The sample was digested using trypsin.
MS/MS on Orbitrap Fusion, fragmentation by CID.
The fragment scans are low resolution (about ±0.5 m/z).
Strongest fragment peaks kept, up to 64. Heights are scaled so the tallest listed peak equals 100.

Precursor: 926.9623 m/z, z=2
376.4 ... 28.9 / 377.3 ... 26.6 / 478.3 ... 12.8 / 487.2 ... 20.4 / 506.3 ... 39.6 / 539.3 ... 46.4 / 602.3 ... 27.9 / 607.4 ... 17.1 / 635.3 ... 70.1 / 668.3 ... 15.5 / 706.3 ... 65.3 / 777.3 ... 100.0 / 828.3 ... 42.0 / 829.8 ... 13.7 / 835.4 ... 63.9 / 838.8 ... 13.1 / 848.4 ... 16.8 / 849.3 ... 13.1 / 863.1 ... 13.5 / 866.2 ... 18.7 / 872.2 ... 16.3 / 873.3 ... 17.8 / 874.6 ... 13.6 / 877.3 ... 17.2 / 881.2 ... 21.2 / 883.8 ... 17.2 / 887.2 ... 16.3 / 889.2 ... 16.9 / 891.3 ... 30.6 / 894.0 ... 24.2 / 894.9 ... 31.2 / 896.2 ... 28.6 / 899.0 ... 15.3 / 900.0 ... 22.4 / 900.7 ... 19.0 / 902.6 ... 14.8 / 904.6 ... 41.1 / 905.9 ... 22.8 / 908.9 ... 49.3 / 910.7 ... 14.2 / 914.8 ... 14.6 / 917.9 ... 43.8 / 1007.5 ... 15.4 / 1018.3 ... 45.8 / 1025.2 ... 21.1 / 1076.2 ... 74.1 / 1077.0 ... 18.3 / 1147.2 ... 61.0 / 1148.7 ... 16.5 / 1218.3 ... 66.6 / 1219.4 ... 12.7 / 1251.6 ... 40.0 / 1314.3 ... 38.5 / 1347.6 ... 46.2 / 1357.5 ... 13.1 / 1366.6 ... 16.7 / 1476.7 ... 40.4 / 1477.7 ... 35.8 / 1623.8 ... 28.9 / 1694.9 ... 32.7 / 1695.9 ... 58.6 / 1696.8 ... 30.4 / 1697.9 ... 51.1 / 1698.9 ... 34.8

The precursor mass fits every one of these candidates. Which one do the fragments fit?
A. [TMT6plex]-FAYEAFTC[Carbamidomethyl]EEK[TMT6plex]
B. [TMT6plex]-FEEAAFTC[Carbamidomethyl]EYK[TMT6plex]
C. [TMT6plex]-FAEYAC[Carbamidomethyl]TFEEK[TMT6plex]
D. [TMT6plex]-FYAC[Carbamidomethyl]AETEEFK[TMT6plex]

The answer is B.

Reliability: 0.99
Annotated peaks: 777.3 = b5 | 1076.2 = y6 | 635.3 = b3 | 1218.3 = y8 | 706.3 = b4 | 1147.2 = y7 | 539.3 = y2 | 1347.6 = y9 | 917.9 = precursor-H2O^2 | 828.3 = y4 | 1476.7 = y10 | 506.3 = b2 | 1314.3 = b9 | 376.4 = y1 | 1077.0 = y6 13C | 607.4 = a3 | 668.3 = y3 | 1007.5 = b7-H2O | 478.3 = a2 | 1219.4 = y8 13C